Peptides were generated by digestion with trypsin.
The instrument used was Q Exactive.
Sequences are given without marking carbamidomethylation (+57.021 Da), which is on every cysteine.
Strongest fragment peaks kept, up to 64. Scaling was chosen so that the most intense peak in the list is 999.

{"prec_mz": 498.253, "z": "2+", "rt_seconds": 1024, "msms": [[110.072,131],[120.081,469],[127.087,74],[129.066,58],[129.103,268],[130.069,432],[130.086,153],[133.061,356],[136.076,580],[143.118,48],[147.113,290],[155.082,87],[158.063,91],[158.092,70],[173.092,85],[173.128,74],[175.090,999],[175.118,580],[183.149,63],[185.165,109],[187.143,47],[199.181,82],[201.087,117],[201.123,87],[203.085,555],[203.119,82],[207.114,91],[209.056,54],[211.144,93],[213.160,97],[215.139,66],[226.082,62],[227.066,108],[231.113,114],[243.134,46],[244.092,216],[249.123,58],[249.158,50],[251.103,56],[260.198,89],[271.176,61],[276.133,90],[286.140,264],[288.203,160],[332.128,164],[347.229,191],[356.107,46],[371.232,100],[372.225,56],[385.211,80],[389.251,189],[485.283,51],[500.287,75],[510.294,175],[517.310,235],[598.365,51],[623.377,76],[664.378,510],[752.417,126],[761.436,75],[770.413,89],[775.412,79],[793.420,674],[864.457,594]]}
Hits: {"MAEFQTLR": "99%"}
Modified residues: none
Elemental formula: C43H70N12O13S
Matched intensity: 52%
Residues whose order the peaks leave open: none
Annotation: 175.090 a_2 | 793.420 y_6 | 864.457 y_7 | 175.118 y_1 | 203.085 b_2 | 664.378 y_5 | 120.081 imm(F) | 517.310 y_4 | 389.251 y_3 | 332.128 b_3 | 288.203 y_2 | 201.087 internal-AE | 276.133 internal-FQ | 173.092 internal-AE-CO | 775.412 y_6-H2O | 500.287 y_4-NH3 | 158.092 y_1-NH3 | 215.139 internal-TL | 271.176 y_2-NH3 | 372.225 y_3-NH3 | 187.143 internal-TL-CO